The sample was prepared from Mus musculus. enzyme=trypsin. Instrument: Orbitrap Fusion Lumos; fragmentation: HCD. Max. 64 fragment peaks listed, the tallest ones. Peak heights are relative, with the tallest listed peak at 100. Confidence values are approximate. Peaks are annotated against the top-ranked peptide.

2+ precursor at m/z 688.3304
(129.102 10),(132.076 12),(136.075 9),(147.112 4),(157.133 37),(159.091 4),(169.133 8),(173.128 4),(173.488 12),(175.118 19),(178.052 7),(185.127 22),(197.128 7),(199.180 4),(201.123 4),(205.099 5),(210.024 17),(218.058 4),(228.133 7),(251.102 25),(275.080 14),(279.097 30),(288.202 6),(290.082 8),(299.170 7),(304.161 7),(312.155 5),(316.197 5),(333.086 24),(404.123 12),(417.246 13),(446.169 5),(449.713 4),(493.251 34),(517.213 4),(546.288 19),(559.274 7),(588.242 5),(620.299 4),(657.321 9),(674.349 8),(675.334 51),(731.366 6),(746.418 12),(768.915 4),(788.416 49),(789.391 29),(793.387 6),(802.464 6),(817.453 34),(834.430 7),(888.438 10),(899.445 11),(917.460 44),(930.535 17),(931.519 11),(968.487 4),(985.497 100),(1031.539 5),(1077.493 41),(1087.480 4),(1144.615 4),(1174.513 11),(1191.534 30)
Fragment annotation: y1 (175.118); y2 (304.161); y3 (417.246); y4 (546.288); y5 (675.334); y6 (788.416); y7 (917.460); y8 (1077.493); y9 (1191.534); b2 (185.127); b3 (299.170); b5 (588.242); y5-H2O (657.321); y7-H2O (899.445); y9-NH3 (1174.513); a2 (157.133); int. NC[Carbamidomethyl]E (404.123)
Best match: ALNC[Carbamidomethyl]EIEELER, probability 0.99
Chemical formula: C56H94N16O22S
Calculated mass: 1374.6449 Da
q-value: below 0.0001
Taxon: Mus musculus